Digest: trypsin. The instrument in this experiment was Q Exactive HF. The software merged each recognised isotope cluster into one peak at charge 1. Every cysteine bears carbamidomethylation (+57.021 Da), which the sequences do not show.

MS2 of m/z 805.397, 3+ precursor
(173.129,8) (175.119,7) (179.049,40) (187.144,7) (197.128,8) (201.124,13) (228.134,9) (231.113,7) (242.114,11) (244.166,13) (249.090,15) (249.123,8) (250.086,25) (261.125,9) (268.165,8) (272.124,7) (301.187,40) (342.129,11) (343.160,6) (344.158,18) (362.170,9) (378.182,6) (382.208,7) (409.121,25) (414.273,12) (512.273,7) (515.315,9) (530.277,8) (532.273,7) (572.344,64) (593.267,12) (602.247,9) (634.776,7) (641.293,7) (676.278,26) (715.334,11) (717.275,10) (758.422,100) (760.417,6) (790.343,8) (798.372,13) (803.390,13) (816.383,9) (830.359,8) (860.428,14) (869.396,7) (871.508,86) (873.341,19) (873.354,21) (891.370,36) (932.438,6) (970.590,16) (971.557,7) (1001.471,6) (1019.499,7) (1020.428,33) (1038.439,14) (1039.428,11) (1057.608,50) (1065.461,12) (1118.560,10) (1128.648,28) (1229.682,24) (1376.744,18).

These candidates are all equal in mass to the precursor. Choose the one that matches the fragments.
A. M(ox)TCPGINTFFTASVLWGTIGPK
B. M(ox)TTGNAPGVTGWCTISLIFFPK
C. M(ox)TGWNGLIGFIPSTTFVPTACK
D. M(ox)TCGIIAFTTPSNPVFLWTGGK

Option: A; peptide: M(ox)TCPGINTFFTASVLWGTIGPK. The counts of b and y ions that match are 17 for A, 2 for B, 2 for C and 2 for D.

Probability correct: 90%
What each peak is: 244.166 is y2+, 301.187 is y3+, 414.273 is y4+, 515.315 is y5+, 572.344 is y6+, 758.422 is y7+, 871.508 is y8+, 970.590 is y9+, 1057.608 is y10+, 1128.648 is y11+, 1229.682 is y12+, 1376.744 is y13+, 249.090 is b2+, 409.121 is b3+, 676.278 is b6+, 891.370 is b8+, 1038.439 is b9+, 873.354 is b8-H2O+, 1020.428 is b9-H2O+, 228.134 is internal IN, 231.113 is internal TF-H2O, 249.123 is internal TF, 268.165 is internal PGI, 382.208 is internal PGIN